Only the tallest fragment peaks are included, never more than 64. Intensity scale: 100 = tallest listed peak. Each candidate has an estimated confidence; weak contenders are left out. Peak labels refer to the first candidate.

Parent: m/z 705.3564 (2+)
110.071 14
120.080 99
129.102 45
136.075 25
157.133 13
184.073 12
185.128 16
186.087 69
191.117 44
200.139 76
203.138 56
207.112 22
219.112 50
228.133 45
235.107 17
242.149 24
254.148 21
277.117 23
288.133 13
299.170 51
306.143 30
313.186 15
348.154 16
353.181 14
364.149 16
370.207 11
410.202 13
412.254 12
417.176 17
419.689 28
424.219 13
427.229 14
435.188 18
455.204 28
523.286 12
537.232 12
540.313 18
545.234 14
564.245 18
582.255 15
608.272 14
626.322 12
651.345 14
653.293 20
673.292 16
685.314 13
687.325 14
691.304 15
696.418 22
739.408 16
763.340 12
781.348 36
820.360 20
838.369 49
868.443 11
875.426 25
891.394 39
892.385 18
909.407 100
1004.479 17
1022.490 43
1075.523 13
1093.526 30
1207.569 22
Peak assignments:
203.138	y2
219.112	b2
306.143	b3
582.255	b5
653.293	b6
781.348	b7
838.369	b8
909.407	b9
1022.490	b10
1093.526	b11
1207.569	b12
185.128	y2-H2O
299.170	y3-H2O
370.207	y4-H2O
288.133	b3-H2O
564.245	b5-H2O
763.340	b7-H2O
820.360	b8-H2O
891.394	b9-H2O
892.385	b9-NH3
1004.479	b10-H2O
1075.523	b11-H2O
191.117	a2
186.087	int QG
200.139	int NI-CO
207.112	int SF-CO
228.133	int NI
235.107	int SF
242.149	int GAL
277.117	int FE
313.186	int GALA
348.154	int FEA
364.149	int SFE
412.254	int LANI
435.188	int ASFE
120.080	imm(F)
Assignment: FASFEAQGALANIA
Estimated confidence: firm, 98%
Other candidates: none close
Mods: none
Precursor mass error: -0.3 ppm
Bond coverage: 10 of 13
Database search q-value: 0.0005
From protein: HLA class II histocompatibility antigen, DR alpha chain (HLA-DRA, P01903)
Residues: 76-89
Organism: Homo sapiens
Neutral mass: 1408.698 Da
Order not fixed by the main ion series: F1-A2, F4-E5, I13-A14

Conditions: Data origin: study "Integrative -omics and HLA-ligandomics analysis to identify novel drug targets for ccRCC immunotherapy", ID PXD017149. The biological material was derived from Homo sapiens. Conditions of this sample: material: tumor tissue; clinical group: clear cell renal cell carcinoma; extract: HLA class II peptides (Tü39 and L243 immunoprecipitation). The peptides went into the measurement without being digested by a protease. Fragmentation was carried out by HCD, with LTQ Orbitrap as the instrument.